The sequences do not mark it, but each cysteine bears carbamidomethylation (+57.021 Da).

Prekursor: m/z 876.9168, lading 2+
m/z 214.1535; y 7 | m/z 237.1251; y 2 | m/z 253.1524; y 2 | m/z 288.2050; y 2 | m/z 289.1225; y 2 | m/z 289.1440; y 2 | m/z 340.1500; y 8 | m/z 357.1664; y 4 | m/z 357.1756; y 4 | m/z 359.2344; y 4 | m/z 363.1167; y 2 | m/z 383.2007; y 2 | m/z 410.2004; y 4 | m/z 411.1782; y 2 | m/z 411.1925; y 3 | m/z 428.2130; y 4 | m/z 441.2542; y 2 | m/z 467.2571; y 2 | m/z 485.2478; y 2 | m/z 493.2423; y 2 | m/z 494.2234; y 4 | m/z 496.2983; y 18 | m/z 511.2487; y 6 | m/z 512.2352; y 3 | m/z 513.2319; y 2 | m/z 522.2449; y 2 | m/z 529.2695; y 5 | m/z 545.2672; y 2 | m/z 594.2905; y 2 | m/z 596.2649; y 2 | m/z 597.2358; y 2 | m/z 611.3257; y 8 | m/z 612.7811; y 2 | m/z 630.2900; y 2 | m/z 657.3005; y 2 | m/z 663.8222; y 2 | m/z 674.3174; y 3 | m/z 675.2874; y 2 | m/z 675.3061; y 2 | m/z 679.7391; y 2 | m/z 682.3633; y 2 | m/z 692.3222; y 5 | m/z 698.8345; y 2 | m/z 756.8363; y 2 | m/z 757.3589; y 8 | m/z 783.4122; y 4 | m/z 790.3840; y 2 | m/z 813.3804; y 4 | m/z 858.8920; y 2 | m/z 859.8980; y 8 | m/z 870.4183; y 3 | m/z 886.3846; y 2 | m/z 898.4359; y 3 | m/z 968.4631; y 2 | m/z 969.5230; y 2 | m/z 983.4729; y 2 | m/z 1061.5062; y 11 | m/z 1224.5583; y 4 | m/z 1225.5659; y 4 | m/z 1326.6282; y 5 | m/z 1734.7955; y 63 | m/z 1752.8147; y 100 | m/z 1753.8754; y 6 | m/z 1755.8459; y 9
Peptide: QLDATYYDTADHALR
Confidence: 99%
Other possibilities: -
Chemical formula: C76H113N21O27
Calculated monoisotopic mass: 1751.8115 Da
Precursor mass error: +4.3 ppm
Share of listed intensity explained: 58%
Backbone bonds with an ion: 11 of 14
Protein: Triphosphate tunnel metalloenzyme family protein (CCNA_03637, A0A0H3CDM4)
Location: 49-63
Taxon: Caulobacter vibrioides
Residues the ladder does not order: Q1-D3, L14-R15
Peak identities: a2 at 214.1535, y2 at 288.2050, b3-NH3 at 340.1500, b3 at 357.1756, y3 at 359.2344, y7-H2O^2+ at 383.2007, b4-H2O at 410.2004, b4-NH3 at 411.1925, b4 at 428.2130, y4 at 496.2983, b5-H2O at 511.2487, b5-NH3 at 512.2352, y9-H2O^2+ at 522.2449, b5 at 529.2695, y5-NH3 at 594.2905, y5 at 611.3257, y10^2+ at 612.7811, b6-H2O at 674.3174, b6-NH3 at 675.3061, y6 at 682.3633, b6 at 692.3222, y12^2+ at 698.8345, y7 at 783.4122, y8 at 898.4359, y9 at 1061.5062, y10 at 1224.5583, y10 iso1 at 1225.5659, parent at 1752.8147

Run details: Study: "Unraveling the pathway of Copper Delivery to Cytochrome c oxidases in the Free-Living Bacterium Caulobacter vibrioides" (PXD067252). Material from Caulobacter vibrioides NA1000 was analysed. Experimental condition: strain: NA1000; material: whole cells. Digestion: trypsin. The spectra were recorded on timsTOF Pro.